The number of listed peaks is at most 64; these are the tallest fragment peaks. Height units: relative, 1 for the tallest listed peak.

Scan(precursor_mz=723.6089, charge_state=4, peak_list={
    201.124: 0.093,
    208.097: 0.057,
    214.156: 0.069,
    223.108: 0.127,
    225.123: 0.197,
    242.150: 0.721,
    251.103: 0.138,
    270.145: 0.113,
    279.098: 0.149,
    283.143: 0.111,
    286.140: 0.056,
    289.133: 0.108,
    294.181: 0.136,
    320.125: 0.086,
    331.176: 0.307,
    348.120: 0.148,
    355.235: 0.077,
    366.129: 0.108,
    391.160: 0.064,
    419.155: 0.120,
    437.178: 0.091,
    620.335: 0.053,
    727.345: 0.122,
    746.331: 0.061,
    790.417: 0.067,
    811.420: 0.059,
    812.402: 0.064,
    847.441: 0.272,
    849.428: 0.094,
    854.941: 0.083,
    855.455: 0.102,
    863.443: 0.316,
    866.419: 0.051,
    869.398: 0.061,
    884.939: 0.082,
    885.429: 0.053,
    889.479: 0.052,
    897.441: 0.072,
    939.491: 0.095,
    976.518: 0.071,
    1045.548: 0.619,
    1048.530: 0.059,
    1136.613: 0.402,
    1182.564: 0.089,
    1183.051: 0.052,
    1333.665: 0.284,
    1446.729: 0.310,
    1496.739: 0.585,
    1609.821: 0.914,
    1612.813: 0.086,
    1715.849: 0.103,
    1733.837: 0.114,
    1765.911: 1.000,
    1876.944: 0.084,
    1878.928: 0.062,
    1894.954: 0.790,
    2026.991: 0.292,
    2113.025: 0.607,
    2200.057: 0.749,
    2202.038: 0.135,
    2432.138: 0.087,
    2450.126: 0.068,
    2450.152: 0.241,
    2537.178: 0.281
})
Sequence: LQLSSYSSMEGVLYC[Carbamidomethyl]KPHFEQLFK
Certainty: secure, 99%
Runners-up: none in contention
Theoretical neutral mass: 2890.4034 Da | Mass error: +1.1 ppm | Matched intensity: 64% | Cleavages seen: 14 of 23 | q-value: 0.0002 | Measured neutral mass: 2890.406 Da
Fragment annotation:
- 294.181: y(2) +FK
- 1045.548: y(8)
- 1333.665: y(10) +C[Carbamidomethyl]K
- 1496.739: y(11) +Y
- 1609.821: y(12) +L
- 854.941: y(13)++ +V
- 1765.911: y(14) +G
- 1894.954: y(15) +E
- 2113.025: y(17) +SM
- 2200.057: y(18) +S
- 2450.152: y(20) +SY
- 2537.178: y(21) +S
- 242.150: b(2) +LQ
- 355.235: b(3) +L
- 866.419: b(8)
- 1876.944: y(15)-H2O
- 2432.138: y(20)-H2O
- 225.123: b(2)-NH3
- 214.156: a(2)
- 201.124: int LS
- 223.108: int SY-CO
- 251.103: int SY
- 286.140: int EGV
- 289.133: int C[Carbamidomethyl]K
- 348.120: int SME

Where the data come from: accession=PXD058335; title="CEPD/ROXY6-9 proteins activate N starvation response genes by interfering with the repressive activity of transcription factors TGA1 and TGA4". In terms of species, the sample is from Arabidopsis thaliana. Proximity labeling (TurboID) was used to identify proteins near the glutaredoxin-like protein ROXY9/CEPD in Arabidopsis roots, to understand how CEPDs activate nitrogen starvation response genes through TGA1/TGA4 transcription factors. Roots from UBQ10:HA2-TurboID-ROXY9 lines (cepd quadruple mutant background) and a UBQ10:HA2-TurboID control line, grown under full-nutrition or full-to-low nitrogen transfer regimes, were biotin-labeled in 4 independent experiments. Sample details: strain: Col-0; material: root; treatment: biotin 150 µM, 1 h; extract: streptavidin pull-down of biotinylated proteins. Peptides were produced with trypsin as the protease. Instrument | Q Exactive HF. Processing: isotope clusters collapsed and converted to charge 1; other peaks left as measured.